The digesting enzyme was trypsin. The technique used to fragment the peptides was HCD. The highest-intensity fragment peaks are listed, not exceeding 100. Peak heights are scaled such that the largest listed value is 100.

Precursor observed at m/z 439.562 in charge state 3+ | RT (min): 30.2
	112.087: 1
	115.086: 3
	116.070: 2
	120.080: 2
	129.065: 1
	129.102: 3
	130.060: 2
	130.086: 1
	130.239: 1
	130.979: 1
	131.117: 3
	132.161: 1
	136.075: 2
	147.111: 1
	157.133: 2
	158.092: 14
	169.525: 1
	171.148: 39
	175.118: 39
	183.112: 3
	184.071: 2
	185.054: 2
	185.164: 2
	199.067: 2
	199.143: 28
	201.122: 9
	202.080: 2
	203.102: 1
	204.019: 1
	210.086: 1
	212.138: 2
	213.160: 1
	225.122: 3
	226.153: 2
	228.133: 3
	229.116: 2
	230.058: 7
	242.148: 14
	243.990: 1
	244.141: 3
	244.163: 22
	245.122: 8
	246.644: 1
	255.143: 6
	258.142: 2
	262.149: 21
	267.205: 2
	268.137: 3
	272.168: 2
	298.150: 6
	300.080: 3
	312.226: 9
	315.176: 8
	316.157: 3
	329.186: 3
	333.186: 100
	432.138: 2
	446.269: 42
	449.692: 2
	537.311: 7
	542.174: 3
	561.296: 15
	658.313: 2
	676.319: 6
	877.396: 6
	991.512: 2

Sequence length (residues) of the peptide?
It has 12 residues.

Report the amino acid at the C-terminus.
Arginine (R).

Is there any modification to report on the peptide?
Nope.

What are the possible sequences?
VVIQSNDDIASR
Conf.: almost certain, 99%
Runners-up: none in contention

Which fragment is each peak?
112.087 imm(R-NH3); 158.092 y1-NH3; 171.148 a2; 175.118 y1; 184.071 internal SN-H2O; 185.164 internal VI-CO; 199.143 b2; 201.122 internal DI-CO; 202.080 internal SN; 213.160 internal VI; 229.116 internal DI; 242.148 internal IQ; 244.141 y2-H2O; 245.122 y2-NH3; 262.149 y2; 312.226 b3; 315.176 y3-H2O; 316.157 y3-NH3; 333.186 y3; 446.269 y4; 561.296 y5; 658.313 y6-H2O; 676.319 y6; 877.396 y8

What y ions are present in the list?
y1, y2, y3, y4, y5, y6 and y8.

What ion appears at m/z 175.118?
Peak m/z 175.118 -> y1: the last residue (R), charge 1+.

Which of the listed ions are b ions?
b2 and b3.